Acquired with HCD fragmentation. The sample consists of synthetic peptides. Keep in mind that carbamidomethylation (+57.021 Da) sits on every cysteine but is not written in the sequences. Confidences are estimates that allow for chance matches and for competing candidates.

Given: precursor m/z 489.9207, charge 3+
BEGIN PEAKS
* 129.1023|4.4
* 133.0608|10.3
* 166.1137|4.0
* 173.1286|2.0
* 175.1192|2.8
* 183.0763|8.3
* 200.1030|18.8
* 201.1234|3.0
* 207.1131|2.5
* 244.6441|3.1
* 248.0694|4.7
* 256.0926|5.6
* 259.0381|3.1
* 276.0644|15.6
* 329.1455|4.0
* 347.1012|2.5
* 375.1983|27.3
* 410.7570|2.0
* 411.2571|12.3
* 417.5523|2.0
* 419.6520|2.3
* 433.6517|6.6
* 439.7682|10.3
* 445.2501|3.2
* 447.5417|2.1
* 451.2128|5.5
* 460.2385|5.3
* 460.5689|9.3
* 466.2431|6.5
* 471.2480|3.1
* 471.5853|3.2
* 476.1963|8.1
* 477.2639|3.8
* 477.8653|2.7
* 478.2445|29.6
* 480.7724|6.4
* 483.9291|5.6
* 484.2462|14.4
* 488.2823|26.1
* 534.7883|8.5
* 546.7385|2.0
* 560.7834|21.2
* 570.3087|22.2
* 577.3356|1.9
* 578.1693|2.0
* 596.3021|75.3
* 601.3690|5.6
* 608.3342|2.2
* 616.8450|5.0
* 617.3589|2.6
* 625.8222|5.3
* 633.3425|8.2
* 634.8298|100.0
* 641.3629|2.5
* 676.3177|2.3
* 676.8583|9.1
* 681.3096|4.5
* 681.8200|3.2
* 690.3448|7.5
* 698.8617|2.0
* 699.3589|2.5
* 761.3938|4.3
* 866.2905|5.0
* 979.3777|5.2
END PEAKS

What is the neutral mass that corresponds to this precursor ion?
The neutral mass is 1466.740 Da, from (m/z − 1.00728) × 3.

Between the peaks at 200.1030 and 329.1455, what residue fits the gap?
The gap is 129.0425, which matches glutamate (E), residue mass 129.0426.

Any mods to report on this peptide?
No, nothing to report.

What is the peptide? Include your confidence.
AQEALHLAGMDRR
How sure: very high

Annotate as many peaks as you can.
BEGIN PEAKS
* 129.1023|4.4 [?]
* 133.0608|10.3 [?]
* 166.1137|4.0 [y(2)^2]
* 173.1286|2.0 [?]
* 175.1192|2.8 [y(1)]
* 183.0763|8.3 [b(2)-17]
* 200.1030|18.8 [b(2)]
* 201.1234|3.0 [?]
* 207.1131|2.5 [?]
* 244.6441|3.1 [?]
* 248.0694|4.7 [?]
* 256.0926|5.6 [?]
* 259.0381|3.1 [?]
* 276.0644|15.6 [?]
* 329.1455|4.0 [b(3)]
* 347.1012|2.5 [?]
* 375.1983|27.3 [?]
* 410.7570|2.0 [?]
* 411.2571|12.3 [?]
* 417.5523|2.0 [?]
* 419.6520|2.3 [?]
* 433.6517|6.6 [?]
* 439.7682|10.3 [?]
* 445.2501|3.2 [?]
* 447.5417|2.1 [?]
* 451.2128|5.5 [?]
* 460.2385|5.3 [?]
* 460.5689|9.3 [?]
* 466.2431|6.5 [y(12)^3]
* 471.2480|3.1 [?]
* 471.5853|3.2 [?]
* 476.1963|8.1 [?]
* 477.2639|3.8 [?]
* 477.8653|2.7 [?]
* 478.2445|29.6 [y(8)^2]
* 480.7724|6.4 [?]
* 483.9291|5.6 [?]
* 484.2462|14.4 [p-17^3]
* 488.2823|26.1 [?]
* 534.7883|8.5 [y(9)^2]
* 546.7385|2.0 [?]
* 560.7834|21.2 [?]
* 570.3087|22.2 [y(10)^2]
* 577.3356|1.9 [?]
* 578.1693|2.0 [?]
* 596.3021|75.3 [?]
* 601.3690|5.6 [?]
* 608.3342|2.2 [?]
* 616.8450|5.0 [?]
* 617.3589|2.6 [?]
* 625.8222|5.3 [y(11)-18^2]
* 633.3425|8.2 [?]
* 634.8298|100.0 [y(11)^2]
* 641.3629|2.5 [?]
* 676.3177|2.3 [?]
* 676.8583|9.1 [?]
* 681.3096|4.5 [?]
* 681.8200|3.2 [?]
* 690.3448|7.5 [y(12)-17^2]
* 698.8617|2.0 [y(12)^2]
* 699.3589|2.5 [y(12)^2 iso1]
* 761.3938|4.3 [?]
* 866.2905|5.0 [?]
* 979.3777|5.2 [?]
END PEAKS